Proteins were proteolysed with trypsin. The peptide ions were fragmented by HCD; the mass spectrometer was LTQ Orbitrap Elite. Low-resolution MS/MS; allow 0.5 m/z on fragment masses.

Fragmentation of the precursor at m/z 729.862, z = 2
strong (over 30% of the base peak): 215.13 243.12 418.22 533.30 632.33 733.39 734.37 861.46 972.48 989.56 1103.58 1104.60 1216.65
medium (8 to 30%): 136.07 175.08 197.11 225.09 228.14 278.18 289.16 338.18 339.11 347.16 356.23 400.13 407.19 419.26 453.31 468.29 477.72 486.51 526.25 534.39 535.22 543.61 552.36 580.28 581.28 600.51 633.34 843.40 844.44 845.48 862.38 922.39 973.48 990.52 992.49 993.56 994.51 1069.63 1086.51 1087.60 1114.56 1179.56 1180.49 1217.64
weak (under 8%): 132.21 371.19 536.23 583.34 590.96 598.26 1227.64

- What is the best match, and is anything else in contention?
  ELLNQQTVDENR
Posterior probability: 99%

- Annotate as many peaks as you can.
  175.08 -> y1 | 289.16 -> y2 | 418.22 -> y3 | 533.30 -> y4 | 632.33 -> y5 | 733.39 -> y6 | 861.46 -> y7 | 989.56 -> y8 | 1103.58 -> y9 | 552.36 -> y9²⁺ | 1216.65 -> y10 | 243.12 -> b2 | 356.23 -> b3 | 598.26 -> b5 | 843.40 -> y7-H2O | 844.44 -> y7-NH3 | 972.48 -> y8-NH3 | 1086.51 -> y9-NH3 | 225.09 -> b2-H2O | 338.18 -> b3-H2O | 453.31 -> b4-NH3 | 580.28 -> b5-H2O | 581.28 -> b5-NH3 | 215.13 -> a2 | 419.26 -> y3 13C | 534.39 -> y4 13C | 633.34 -> y5 13C | 734.37 -> y6 13C | 845.48 -> y7-NH3 13C | 862.38 -> y7 13C | 973.48 -> y8-NH3 13C | 990.52 -> y8 13C | 1087.60 -> y9-NH3 13C | 1104.60 -> y9 13C | 1217.64 -> y10 13C

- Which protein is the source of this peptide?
  YicC domain protein (Ccel_1793, B8I300, Ruminiclostridium cellulolyticum), residues 194 to 205.

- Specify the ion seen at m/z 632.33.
  The m/z 632.33 peak is y5, meaning the last 5 residues (VDENR), charge 1+.

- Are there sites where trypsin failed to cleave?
  No site was missed.